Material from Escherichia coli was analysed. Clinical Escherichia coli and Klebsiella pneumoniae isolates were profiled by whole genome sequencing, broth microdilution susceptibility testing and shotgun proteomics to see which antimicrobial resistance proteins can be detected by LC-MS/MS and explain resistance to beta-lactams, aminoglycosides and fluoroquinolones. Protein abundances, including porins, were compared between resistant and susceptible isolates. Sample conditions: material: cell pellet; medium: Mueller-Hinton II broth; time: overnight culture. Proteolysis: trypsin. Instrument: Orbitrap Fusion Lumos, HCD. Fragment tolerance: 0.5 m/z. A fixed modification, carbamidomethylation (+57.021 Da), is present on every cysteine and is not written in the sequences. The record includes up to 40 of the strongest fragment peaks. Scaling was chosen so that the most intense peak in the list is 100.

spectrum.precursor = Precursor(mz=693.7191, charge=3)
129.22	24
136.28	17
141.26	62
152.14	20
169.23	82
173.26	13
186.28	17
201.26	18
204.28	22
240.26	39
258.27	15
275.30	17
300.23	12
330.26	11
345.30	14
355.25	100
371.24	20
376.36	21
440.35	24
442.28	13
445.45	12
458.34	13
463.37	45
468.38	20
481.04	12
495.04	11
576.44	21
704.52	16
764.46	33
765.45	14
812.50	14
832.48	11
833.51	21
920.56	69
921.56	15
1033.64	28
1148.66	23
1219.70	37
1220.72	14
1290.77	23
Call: LTPPAGKPMPIVIPSYNGAR
Conf.: low
Not ruled out: none close
Measured neutral mass: 2078.135 Da
Matched peaks:
136.28  Imm-Y
152.14  y3(2+)
764.46  y7
765.45  y7 isotope